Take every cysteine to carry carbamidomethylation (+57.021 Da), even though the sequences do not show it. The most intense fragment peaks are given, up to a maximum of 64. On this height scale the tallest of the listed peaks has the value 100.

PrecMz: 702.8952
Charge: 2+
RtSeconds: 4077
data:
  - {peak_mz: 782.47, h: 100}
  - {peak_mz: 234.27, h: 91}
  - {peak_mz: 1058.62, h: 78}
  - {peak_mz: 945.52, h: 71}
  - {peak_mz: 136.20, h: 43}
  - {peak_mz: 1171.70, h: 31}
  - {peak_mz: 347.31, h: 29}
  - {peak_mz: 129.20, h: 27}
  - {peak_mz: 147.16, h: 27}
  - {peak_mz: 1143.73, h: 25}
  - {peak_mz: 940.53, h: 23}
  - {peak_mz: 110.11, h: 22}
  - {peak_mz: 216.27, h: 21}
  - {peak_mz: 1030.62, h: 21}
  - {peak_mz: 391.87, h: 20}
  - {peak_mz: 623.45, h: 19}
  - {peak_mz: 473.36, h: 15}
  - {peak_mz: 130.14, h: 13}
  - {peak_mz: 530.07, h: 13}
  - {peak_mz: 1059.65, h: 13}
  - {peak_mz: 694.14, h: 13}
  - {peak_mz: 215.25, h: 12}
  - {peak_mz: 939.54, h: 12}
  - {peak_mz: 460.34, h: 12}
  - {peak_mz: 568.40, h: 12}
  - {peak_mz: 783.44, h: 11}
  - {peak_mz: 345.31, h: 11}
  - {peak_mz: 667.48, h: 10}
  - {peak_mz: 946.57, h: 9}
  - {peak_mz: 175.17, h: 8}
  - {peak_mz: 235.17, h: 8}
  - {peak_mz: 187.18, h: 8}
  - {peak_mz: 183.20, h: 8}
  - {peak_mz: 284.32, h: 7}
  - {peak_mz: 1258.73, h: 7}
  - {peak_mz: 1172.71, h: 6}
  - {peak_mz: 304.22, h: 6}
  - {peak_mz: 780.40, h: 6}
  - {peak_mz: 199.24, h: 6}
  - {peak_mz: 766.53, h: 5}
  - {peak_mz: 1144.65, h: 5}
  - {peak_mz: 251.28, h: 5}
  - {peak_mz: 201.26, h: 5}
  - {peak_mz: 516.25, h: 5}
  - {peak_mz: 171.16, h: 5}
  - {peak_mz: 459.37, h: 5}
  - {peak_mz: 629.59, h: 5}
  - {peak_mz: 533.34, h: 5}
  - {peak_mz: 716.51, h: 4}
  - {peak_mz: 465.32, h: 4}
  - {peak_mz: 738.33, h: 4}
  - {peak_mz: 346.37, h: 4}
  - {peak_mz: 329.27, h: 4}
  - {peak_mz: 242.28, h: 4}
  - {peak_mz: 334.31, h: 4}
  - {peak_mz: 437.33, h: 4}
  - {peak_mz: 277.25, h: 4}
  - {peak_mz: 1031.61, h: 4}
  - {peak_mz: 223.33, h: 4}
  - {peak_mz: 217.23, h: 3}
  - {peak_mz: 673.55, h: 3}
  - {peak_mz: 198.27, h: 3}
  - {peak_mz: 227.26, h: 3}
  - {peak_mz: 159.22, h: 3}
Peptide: (+26.02)-RAQSVVDYLISK [weak]
Peak assignments: 129.20 -> y1-H2O, 136.20 -> Imm-Y, 147.16 -> y1, 183.20 -> b1, 216.27 -> y2-H2O, 234.27 -> y2, 329.27 -> y3-H2O, 347.31 -> y3, 391.87 -> b7(2+), 460.34 -> y4, 473.36 -> b8(2+), 530.07 -> b9(2+), 568.40 -> b5, 623.45 -> y5, 667.48 -> b6, 694.14 -> precursor-H2O(2+), 738.33 -> y6, 782.47 -> b7, 783.44 -> b7 13C, 945.52 -> b8, 946.57 -> b8 13C, 1030.62 -> a9, 1058.62 -> b9, 1059.65 -> b9 13C, 1143.73 -> a10, 1171.70 -> b10, 1172.71 -> b10 13C, 1258.73 -> b11

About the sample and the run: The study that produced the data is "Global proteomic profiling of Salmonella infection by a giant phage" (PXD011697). Origin (species): Salmonella phage SPN3US. Sample conditions: material: cells; medium: M9CA medium with glucose. Digested with trypsin. Acquisition instrument: Orbitrap Fusion Lumos. Expect fragment mass errors of up to 0.5 m/z.